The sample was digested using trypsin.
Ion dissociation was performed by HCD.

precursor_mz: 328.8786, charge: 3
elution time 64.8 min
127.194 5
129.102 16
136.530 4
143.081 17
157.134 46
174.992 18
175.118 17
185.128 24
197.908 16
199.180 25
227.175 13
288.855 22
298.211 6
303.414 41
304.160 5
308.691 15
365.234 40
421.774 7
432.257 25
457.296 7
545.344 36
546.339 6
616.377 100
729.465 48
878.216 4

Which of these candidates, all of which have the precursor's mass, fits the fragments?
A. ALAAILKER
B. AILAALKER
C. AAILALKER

AAILALKER, choice C. Matched b and y fragment ions: 8 for A, 9 for B and 11 for C.

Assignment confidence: firm
Annotation:
y1 175.118
y2 304.160
y3 432.257
y4 545.344
y5 616.377
y5^2 308.691
y6 729.465
y6^2 365.234
y7^2 421.774
y8^2 457.296
b2 143.081
int. AI-CO 157.134
int. AI 185.128
int. IL-CO 199.180
int. IL 227.175
int. AIL 298.211